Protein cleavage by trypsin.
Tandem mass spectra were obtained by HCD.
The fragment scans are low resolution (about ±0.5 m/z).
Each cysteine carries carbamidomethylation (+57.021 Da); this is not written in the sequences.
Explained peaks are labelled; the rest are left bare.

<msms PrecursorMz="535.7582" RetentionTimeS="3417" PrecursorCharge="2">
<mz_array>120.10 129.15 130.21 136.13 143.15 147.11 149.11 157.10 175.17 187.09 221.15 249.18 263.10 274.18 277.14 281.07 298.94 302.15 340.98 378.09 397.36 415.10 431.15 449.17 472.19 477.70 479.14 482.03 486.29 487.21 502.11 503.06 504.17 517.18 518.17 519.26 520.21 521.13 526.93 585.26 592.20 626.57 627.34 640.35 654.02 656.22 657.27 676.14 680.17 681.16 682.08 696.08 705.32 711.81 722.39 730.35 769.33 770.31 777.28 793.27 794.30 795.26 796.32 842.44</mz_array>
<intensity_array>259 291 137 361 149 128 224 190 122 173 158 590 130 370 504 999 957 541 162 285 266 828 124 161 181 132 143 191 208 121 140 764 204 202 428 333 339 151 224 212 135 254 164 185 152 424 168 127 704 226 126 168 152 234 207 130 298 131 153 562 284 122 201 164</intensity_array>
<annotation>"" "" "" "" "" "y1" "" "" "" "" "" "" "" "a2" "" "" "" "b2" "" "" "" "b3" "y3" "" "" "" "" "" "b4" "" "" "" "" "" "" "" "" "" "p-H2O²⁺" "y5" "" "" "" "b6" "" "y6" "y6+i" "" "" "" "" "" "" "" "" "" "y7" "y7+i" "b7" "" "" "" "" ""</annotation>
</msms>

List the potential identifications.
DWLAGPHM(+15.99)K, probability 98%

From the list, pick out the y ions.
y1, y3, y5, y6 and y7.

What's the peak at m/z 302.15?
Assignment for m/z 302.15: b2, i.e. the first 2 residues (DW), charge 1+.

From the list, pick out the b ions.
b2, b3, b4, b6 and b7.